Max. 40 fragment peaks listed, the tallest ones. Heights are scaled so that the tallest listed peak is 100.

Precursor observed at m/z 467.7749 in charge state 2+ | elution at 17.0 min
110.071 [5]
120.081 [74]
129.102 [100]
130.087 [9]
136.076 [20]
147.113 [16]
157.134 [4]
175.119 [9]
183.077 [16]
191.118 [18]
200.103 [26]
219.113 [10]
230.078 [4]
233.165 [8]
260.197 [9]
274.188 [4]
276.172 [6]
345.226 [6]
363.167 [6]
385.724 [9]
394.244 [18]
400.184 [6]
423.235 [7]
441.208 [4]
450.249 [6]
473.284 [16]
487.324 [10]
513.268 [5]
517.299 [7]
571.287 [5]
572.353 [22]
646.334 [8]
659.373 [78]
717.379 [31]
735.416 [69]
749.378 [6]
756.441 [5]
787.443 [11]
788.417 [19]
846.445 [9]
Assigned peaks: 120.081 = imm. F, 129.102 = y1-H2O, 130.087 = y1-NH3, 147.113 = y1, 260.197 = y2, 276.172 = b2, 385.724 = y7-NH3²⁺, 400.184 = int. GDLN, 487.324 = y4, 659.373 = y6
Possible sequences:
1) FKGDLNLK (confidence 99%)
Theoretical neutral mass: 933.5284 Da | Intensity explained: 45% | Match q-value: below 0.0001 | Species: Cellulophaga lytica | Residues whose order the peaks leave open: F1-K2, G3-D4, L5-N6
Another precursor seems to contribute: AQYVQGLR (2+, m/z 467.76): 175.119 = y1, 200.103 = b2, 345.226 = y3, 363.167 = b3, 473.284 = y4, 572.353 = y5, 735.416 = y6

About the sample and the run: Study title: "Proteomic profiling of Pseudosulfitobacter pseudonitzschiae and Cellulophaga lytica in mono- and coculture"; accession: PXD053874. Species in the dataset: Cellulophaga lytica and Pseudosulfitobacter pseudonitzschiae. Conditions of this sample: material: cells from agar colonies; medium: RMAR agar (1.2% agar). Digestion of the proteins employed trypsin. Spectra from Orbitrap Exploris 480, fragmentation method HCD.